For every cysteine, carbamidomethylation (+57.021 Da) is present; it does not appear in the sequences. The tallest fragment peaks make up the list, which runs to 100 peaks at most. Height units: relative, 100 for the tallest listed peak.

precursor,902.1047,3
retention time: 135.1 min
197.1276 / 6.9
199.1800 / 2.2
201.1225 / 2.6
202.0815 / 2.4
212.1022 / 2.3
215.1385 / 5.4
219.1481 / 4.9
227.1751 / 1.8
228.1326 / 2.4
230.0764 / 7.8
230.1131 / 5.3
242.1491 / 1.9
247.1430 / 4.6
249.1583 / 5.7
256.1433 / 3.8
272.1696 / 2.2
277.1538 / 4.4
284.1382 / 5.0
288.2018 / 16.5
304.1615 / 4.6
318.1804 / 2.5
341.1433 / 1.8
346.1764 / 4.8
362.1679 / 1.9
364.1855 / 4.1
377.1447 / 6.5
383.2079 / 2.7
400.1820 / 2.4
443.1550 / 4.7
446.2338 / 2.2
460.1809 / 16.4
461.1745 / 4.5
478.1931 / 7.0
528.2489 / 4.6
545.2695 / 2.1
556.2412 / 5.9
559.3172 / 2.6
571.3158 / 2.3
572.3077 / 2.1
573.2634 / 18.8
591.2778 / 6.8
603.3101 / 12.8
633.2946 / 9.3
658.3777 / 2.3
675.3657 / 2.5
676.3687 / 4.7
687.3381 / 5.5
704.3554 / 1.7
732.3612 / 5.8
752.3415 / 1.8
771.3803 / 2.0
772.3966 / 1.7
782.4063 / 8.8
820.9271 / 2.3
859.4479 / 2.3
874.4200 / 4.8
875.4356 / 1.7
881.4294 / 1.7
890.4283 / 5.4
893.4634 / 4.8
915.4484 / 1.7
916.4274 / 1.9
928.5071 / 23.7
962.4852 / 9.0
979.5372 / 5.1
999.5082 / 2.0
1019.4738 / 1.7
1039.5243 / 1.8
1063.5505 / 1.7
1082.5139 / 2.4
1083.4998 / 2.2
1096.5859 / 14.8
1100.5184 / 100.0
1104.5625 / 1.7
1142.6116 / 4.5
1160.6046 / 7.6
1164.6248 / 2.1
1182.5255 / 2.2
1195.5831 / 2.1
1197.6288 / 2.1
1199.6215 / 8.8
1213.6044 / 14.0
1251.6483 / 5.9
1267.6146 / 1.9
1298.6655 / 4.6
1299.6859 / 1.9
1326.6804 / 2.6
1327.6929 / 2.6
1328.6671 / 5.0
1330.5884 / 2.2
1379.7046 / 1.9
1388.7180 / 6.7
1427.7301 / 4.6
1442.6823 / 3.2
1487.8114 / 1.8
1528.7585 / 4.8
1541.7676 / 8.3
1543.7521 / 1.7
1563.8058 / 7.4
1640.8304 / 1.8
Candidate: STQTESFPWVGGETTPGHFVLSSPR (prob. 0.90)
PTMs: none; Formula: C121H178N32O39; Calculated mass: 2703.2929 Da; Mass error: -0.2 ppm; Matched intensity: 11%; Backbone bonds with an ion: 11 of 24; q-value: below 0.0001; Protein match: RAS guanyl-releasing protein 1 (Rasgrp1, Q9Z1S3)
Marked peaks:
y(2) 272.17
b(4)-H2O 400.18
y(4) 446.23
y(5) 559.32
y(6) 658.38
y(15) 2+ 771.38
y(16) 2+ 820.93
y(18) 2+ 962.49
y(10) 1096.59
y(11) 1197.63
y(12) 1298.67
y(13) 1427.73
y(15) 1541.77
y(16) 1640.83

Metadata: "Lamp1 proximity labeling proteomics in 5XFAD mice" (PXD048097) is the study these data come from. The sample comes from Mus musculus. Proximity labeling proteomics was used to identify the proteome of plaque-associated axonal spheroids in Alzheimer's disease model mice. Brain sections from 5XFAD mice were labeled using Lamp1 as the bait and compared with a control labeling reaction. Recorded for this sample: treatment: proximity labeling with Lamp1 bait. Proteolytic enzyme: trypsin. MS/MS on Q Exactive, fragmentation by HCD.